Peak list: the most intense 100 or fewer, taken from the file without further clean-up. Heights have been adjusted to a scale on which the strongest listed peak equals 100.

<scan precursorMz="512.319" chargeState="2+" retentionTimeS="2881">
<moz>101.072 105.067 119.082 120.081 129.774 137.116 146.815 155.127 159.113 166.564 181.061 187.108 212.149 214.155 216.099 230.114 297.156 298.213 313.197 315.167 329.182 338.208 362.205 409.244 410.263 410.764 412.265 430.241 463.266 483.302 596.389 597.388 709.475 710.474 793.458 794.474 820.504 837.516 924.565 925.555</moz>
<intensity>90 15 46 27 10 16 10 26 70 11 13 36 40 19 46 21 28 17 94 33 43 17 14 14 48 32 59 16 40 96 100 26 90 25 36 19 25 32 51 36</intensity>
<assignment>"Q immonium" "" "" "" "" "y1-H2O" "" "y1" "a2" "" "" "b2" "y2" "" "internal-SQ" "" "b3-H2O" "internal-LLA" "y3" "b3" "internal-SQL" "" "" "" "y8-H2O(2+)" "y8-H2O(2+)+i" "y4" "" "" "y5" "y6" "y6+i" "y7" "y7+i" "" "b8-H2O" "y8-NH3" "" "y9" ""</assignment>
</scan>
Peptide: VSQLLAVTGK[Label:13C(6)15N(2)], probability 0.99
Modified residues: a heavy SILAC label on K10
Formula: C39[13C]6H82N10[15N]2O14
Calculated mass: 1022.6215 Da
Backbone bonds with an ion: 9 of 9
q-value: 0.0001
Protein: Core-binding factor subunit beta (CBFB, Q13951)
Position in protein: 168-177
Protein's organism: Homo sapiens
Observed mass: 1022.623 Da

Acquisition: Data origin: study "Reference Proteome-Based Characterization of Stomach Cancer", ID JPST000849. Sample source (organism): Homo sapiens. The sample: strain: MKN-74; material: cells; health: stomach cancer; fraction: fraction 7. Enzyme: trypsin. Tandem mass spectra were obtained on Q Exactive by means of HCD fragmentation.